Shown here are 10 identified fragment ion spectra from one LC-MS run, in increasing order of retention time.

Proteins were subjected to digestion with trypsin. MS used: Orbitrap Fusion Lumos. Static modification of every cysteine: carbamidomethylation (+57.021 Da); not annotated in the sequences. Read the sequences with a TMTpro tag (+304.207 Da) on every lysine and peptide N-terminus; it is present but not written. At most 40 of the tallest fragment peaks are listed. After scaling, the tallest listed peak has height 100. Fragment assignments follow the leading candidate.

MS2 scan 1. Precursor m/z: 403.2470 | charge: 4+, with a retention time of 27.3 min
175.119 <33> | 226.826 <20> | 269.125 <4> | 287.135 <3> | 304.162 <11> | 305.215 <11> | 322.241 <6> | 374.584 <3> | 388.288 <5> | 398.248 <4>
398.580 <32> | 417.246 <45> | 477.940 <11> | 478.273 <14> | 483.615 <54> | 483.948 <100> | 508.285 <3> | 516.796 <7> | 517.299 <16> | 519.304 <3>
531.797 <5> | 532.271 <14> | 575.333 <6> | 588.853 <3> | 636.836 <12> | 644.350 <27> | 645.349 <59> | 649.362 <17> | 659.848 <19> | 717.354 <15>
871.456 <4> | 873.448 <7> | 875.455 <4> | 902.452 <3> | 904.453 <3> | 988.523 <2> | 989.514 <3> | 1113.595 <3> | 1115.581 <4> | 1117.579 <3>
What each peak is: y1 at 175.119, y2-NH3 at 287.135, y2 at 304.162, intact tag at 305.215, b5+++ at 398.580, y3 at 417.246, y4 at 532.271, y7++ at 575.333, b5-NH3++ at 588.853, y6 at 717.354
Candidate: RKGQDIER
Reliability: 0.99
Mods: only the fixed ones; Mass error: +2.0 ppm; Bond coverage: 6 of 7

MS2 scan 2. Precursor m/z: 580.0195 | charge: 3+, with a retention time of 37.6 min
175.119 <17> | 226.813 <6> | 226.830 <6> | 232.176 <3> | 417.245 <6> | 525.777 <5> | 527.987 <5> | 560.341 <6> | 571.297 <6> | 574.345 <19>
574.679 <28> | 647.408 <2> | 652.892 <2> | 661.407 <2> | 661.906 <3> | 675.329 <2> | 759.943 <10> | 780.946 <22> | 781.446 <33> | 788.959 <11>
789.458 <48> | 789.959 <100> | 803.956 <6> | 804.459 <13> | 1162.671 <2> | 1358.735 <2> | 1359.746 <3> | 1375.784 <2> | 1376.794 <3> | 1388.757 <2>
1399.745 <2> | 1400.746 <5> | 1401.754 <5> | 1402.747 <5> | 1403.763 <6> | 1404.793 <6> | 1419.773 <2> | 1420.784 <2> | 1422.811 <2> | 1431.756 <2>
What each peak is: y1 at 175.119, y3 at 417.245, prec-NH3+++ at 574.345, prec-NH3+++ iso1 at 574.679, b6-NH3++ at 652.892, b6++ at 661.407, b6++ iso1 at 661.906, y5 at 675.329
Candidate: GIKREEIER
Reliability: 0.90
Mods: only the fixed ones; Mass error: -1.6 ppm; Bond coverage: 3 of 8

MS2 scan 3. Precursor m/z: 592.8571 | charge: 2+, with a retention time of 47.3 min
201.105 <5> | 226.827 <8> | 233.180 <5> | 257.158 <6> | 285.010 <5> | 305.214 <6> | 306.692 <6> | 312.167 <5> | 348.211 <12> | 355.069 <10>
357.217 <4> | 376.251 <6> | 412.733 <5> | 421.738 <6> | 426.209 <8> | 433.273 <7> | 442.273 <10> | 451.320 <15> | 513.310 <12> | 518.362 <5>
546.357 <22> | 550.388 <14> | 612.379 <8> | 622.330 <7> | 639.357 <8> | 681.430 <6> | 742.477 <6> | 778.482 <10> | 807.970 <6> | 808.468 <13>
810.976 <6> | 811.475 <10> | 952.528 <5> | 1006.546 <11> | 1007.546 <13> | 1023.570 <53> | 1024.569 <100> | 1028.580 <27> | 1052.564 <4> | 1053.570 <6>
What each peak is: intact tag at 305.214, y3-NH3 at 312.167, b1 at 376.251, y4-NH3 at 426.209, b2 at 433.273, a3 at 518.362, b3 at 546.357, y6-NH3 at 622.330, y6 at 639.357, b5 at 742.477
Candidate: AGLPVNGPR
Reliability: 0.99
Mods: only the fixed ones; Mass error: -0.1 ppm; Bond coverage: 4 of 8

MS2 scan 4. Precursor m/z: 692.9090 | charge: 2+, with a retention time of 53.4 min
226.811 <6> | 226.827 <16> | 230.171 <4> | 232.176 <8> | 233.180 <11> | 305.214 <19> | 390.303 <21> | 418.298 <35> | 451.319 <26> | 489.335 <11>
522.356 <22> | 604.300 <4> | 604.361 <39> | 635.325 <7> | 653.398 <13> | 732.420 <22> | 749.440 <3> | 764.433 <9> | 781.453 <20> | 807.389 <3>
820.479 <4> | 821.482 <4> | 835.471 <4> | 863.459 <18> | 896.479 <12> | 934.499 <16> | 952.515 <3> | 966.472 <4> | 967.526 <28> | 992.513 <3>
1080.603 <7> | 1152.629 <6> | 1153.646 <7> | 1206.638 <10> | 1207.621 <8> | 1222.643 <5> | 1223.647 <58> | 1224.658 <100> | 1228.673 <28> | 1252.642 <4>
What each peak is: intact tag at 305.214, a1 at 390.303, b1 at 418.298, y1 at 451.319, b2 at 489.335, y2 at 522.356, b3 at 604.361, y3 at 653.398, b4 at 732.420, y4-NH3 at 764.433, y4 at 781.453, a5 at 835.471, b5 at 863.459, y5 at 896.479, b6 at 934.499, y6 at 967.526
Candidate: IADQMAK
Reliability: 0.99
Mods: only the fixed ones; Mass error: -0.5 ppm; Bond coverage: 6 of 6

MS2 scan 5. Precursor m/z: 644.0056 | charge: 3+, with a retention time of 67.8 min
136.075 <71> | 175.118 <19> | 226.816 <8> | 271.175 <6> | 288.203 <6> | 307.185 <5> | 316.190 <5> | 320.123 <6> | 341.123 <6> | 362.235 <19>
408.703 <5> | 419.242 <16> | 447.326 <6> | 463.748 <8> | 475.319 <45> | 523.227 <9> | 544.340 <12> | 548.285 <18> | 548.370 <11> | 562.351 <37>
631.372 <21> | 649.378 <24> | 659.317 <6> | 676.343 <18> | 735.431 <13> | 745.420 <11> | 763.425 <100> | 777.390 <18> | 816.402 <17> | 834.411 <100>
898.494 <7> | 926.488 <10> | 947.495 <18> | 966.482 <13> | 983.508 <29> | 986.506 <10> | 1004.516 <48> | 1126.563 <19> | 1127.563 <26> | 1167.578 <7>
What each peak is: immonium Y at 136.075, y1 at 175.118, y2-NH3 at 271.175, y2 at 288.203, b1 at 362.235, y7-H2O++ at 408.703, y3 at 419.242, a2 at 447.326, b2 at 475.319, b3-H2O at 544.340, y4 at 548.285, b3 at 562.351, b4-H2O at 631.372, b4 at 649.378, y5-NH3 at 659.317, y5 at 676.343, a5 at 735.431, b5-H2O at 745.420, b5 at 763.425, y6 at 777.390, y7-H2O at 816.402, y7 at 834.411, a6 at 898.494, b6 at 926.488, y8 at 947.495, b7-NH3 at 966.482, b7 at 983.508, y9-H2O at 986.506, y9 at 1004.516, y10 at 1167.578
Candidate: GLSSNYGLGTQEMLR
Reliability: 0.99
Mods: only the fixed ones; Mass error: -0.0 ppm; Bond coverage: 14 of 14

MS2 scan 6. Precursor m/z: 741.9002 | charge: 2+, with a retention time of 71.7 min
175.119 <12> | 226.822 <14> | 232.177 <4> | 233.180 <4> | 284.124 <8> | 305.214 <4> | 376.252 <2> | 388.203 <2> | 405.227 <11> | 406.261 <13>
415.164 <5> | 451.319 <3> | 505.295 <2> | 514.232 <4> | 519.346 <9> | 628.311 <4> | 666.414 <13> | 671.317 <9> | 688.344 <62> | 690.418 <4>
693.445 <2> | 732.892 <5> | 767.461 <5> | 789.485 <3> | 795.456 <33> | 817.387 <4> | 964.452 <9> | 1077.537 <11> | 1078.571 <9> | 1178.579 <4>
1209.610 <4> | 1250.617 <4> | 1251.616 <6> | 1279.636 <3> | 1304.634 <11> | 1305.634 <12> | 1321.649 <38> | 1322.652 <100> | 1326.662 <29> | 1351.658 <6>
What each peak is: y1 at 175.119, int. EPG at 284.124, intact tag at 305.214, y3-NH3 at 388.203, y3 at 405.227, b1 at 406.261, int. PGEM at 415.164, int. PGEMV at 514.232, b2 at 519.346, b3 at 666.414, y6-NH3 at 671.317, y6 at 688.344, prec-H2O++ at 732.892, a4 at 767.461, b4 at 795.456, y7 at 817.387, y8 at 964.452, y9 at 1077.537, b7 at 1078.571, b8 at 1209.610
Candidate: TLFEPGEMVR
Reliability: 0.99
Mods: only the fixed ones; Mass error: -1.0 ppm; Bond coverage: 7 of 9

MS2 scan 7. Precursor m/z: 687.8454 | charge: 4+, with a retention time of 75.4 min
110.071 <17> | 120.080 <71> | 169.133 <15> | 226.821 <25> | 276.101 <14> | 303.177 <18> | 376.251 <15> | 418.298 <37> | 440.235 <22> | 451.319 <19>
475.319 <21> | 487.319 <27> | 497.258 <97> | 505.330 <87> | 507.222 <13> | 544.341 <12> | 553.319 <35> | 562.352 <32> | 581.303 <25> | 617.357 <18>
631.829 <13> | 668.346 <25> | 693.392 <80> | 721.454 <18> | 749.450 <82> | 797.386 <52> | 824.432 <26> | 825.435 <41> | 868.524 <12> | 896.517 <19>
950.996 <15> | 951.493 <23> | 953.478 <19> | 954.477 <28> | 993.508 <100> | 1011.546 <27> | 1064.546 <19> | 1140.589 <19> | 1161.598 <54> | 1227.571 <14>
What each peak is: immonium H at 110.071, immonium F at 120.080, int. M[Oxidation]Q at 276.101, y3 at 303.177, b1 at 418.298, y4 at 440.235, b2-H2O at 487.319, y9++ at 497.258, b2 at 505.330, int. PFFD at 507.222, y5 at 553.319, y11++ at 581.303, y12++ at 631.829, y6 at 668.346, a4 at 721.454, b4 at 749.450, y7 at 797.386, a5 at 868.524, b5 at 896.517, y9 at 993.508, b6 at 1011.546, y10 at 1064.546, b7 at 1140.589, y11 at 1161.598
Candidate: LSPFFDEM[Oxidation]QATPAPVEDIHGAR
Reliability: 0.99
Mods: oxidation on M8; Mass error: -0.9 ppm; Bond coverage: 15 of 21

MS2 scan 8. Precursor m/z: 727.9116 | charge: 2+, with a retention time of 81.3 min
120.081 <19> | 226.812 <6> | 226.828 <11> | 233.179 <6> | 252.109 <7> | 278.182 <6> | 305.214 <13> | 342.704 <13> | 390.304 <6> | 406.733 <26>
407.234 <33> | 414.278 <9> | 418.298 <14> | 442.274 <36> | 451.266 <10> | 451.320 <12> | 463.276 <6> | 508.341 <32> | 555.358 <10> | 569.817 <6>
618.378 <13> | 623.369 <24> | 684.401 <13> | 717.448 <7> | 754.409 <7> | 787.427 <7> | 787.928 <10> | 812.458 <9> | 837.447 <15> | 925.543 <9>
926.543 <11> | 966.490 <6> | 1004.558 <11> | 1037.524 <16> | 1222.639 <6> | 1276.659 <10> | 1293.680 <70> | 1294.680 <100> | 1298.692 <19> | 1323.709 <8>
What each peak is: intact tag at 305.214, a1 at 390.304, b1 at 418.298, y3 at 451.266, b3 at 618.378, b4 at 717.448, y7 at 837.447, y8 at 966.490, b7 at 1004.558, y9 at 1037.524
Candidate: LAEVASEYLR
Reliability: 0.99
Mods: only the fixed ones; Mass error: -1.0 ppm; Bond coverage: 5 of 9
Likely also present: HLEQLPDLAHNVETFTMDGK, charge 4, m/z 726.64; its peaks: y1 at 451.320, y2 at 508.341, b2 at 555.358, y3 at 623.369, b3 at 684.401, y4 at 754.409, b4 at 812.458, b5 at 925.543

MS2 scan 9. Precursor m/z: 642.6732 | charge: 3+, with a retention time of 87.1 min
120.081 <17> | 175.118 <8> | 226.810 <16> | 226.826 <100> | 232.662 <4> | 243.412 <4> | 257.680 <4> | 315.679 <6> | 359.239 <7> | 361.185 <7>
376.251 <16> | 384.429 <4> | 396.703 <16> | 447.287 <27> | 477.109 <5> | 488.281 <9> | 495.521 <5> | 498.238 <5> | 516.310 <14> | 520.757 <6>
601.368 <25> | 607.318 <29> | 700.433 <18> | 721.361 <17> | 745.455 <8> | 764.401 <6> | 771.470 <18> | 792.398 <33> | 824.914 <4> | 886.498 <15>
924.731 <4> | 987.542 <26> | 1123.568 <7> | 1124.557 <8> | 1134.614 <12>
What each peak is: immonium F at 120.081, y1 at 175.118, y3 at 359.239, b1 at 376.251, b2 at 447.287, y4 at 488.281, y5 at 601.368, b3 at 607.318, y6 at 700.433, b4 at 721.361, a5 at 764.401, y7 at 771.470, b5 at 792.398, y8 at 886.498, y9 at 987.542, y10 at 1134.614
Candidate: AACNAFTDAVLEIAR
Reliability: 0.99
Mods: only the fixed ones; Mass error: -1.2 ppm; Bond coverage: 13 of 14

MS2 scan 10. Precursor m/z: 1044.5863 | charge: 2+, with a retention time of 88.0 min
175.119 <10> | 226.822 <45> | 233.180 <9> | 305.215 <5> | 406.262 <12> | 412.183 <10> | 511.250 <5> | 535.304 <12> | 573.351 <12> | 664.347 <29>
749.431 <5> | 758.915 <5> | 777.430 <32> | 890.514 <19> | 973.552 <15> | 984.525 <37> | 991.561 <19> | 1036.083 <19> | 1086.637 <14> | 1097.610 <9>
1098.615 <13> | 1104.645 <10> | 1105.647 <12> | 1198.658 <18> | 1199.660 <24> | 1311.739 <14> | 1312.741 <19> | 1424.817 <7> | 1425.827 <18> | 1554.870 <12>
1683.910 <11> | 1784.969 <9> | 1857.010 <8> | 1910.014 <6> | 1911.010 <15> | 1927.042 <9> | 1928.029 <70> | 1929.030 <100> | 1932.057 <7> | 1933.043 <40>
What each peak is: y1 at 175.119, intact tag at 305.215, b1 at 406.262, int. PANE at 412.183, int. PANEV at 511.250, b2 at 535.304, y4 at 573.351, b3 at 664.347, a4 at 749.431, b4 at 777.430, b5 at 890.514, b6-H2O at 973.552, y8 at 984.525, b6 at 991.561, b7-H2O at 1086.637, y9 at 1097.610, b7 at 1104.645, b7 iso1 at 1105.647, y10 at 1198.658, y10 iso1 at 1199.660, y11 at 1311.739, y11 iso1 at 1312.741, y12 at 1424.817
Candidate: TEELLTLPANEVLWR
Reliability: 0.99
Mods: only the fixed ones; Mass error: -0.3 ppm; Bond coverage: 9 of 14